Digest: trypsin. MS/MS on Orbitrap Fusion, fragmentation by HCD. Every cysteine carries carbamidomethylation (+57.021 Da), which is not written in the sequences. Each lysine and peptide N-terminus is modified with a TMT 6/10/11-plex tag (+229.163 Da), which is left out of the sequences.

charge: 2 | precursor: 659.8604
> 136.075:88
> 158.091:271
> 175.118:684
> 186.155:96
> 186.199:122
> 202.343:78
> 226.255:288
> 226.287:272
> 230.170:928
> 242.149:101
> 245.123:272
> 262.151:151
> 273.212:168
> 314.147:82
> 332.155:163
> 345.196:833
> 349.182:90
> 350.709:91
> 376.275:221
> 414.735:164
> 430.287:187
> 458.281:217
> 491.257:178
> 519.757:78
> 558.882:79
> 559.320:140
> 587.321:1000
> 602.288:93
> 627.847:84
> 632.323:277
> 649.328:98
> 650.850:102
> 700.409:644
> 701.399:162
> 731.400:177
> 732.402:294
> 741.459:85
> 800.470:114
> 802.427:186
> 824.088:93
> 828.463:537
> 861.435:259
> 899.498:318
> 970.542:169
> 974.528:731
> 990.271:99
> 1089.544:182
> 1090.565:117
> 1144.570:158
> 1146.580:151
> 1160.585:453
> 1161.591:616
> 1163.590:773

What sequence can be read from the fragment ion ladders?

The precursor at m/z 659.8604, charge 2+, has a neutral mass of 1317.706 Da.

y series read C-terminus first; origin at water plus a proton (19.018):
y1 175.118: +156.100 = R
y2 262.151: +87.033 = S
y3 349.182: +87.031 = S
y5 491.257: +142.075 = possibly A + A
y7 732.402: +241.145 = possibly L/I + Q
y8 861.435: +129.033 = E
y9 974.528: +113.093 = L/I
The whole peptide (MH+) lies 344.19 above the last y ion, matching D with the terminal +229.16

b series, N-terminal residue first, counted from a proton (1.007):
b1 345.196: +344.189 = D with the terminal +229.16
b2 458.281: +113.085 = L/I
b3 587.321: +129.040 = E
b4 700.409: +113.088 = L/I
b5 828.463: +128.054 = Q
b6 899.498: +71.035 = A
b7 970.542: +71.044 = A
Delta (MH+ - H2O - last b): 330.16 = a gap that this step does not resolve

We match the spectrum to DLELQAASSR, calculated mass 1317.709 Da. These steps cannot tell L from I.

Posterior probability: 0.99
Annotated peaks: 587.321: b3, 230.170: tag ion, 345.196: b1, 974.528: y9, 175.118: y1, 700.409: b4, 828.463: b5, 899.498: b6, 732.402: y7, 245.123: y2-NH3, 158.091: y1-NH3, 861.435: y8, 458.281: b2, 430.287: a2, 491.257: y5, 970.542: b7, 332.155: y3-NH3, 262.151: y2, 559.320: a3, 800.470: a5, 650.850: parent-H2O++, 242.149: internal LQ, 602.288: y6-NH3, 349.182: y3